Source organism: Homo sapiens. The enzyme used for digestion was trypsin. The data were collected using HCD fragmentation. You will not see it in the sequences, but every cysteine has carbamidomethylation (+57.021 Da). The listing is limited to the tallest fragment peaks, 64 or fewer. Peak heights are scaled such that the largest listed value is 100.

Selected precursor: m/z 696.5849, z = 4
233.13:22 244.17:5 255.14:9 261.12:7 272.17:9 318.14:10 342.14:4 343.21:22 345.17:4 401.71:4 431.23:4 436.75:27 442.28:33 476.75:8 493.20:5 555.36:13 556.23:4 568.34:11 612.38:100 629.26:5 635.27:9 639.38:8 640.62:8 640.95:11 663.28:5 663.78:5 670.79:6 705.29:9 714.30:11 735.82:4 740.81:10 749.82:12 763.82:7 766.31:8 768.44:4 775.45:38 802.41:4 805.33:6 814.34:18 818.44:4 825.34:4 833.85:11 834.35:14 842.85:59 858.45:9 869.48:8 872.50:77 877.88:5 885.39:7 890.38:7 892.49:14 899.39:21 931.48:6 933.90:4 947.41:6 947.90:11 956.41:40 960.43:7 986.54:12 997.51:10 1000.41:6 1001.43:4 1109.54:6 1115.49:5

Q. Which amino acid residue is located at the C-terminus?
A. R, arginine.

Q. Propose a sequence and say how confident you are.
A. TGSGGPGN(deam)HPHGPDASAEGLNPYGLVAPR (0.99)

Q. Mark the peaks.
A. y(6) at 612.38; y(8) at 872.50; b(19)^2 at 842.85; b(21)^2 at 956.41; y(7) at 775.45; y(4) at 442.28; y(8)^2 at 436.75; y(3) at 343.21; internal-PY-CO at 233.13; b(20)^2 at 899.39; b(18)^2 at 814.34; b(19)-H2O^2 M+1 at 834.35; y(5) at 555.36; b(17)^2 at 749.82; y(9) at 986.54; b(19)-H2O^2 at 833.85; b(21)-NH3^2 at 947.90; b(16)^2 at 714.30; internal-PYG at 318.14; b(17)-H2O^2 at 740.81; y(2)-NH3 at 255.14; b(16)-H2O^2 at 705.29; y(2) at 272.17; b(14)^2 at 635.27; b(9) at 766.31; internal-PY at 261.12; b(20)-H2O^2 at 890.38; b(15)^2 at 670.79; b(21)-H2O^2 at 947.41; b(18)-H2O^2 at 805.33; b(11) at 1000.41; b(8) at 629.26; internal-PYGL at 431.23; b(5)-H2O at 342.14

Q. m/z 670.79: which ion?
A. The signal at m/z 670.79 is annotated b(15)^2: the first 15 residues (TGSGGPGNHPHGPDA), charge 2+.

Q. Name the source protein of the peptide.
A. Fermitin family homolog 3 (FERMT3, Q86UX7), residues 482 to 510.

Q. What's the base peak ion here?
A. The ion observed at m/z 612.38 is y(6). It represents the last 6 residues (GLVAPR), charge 1+.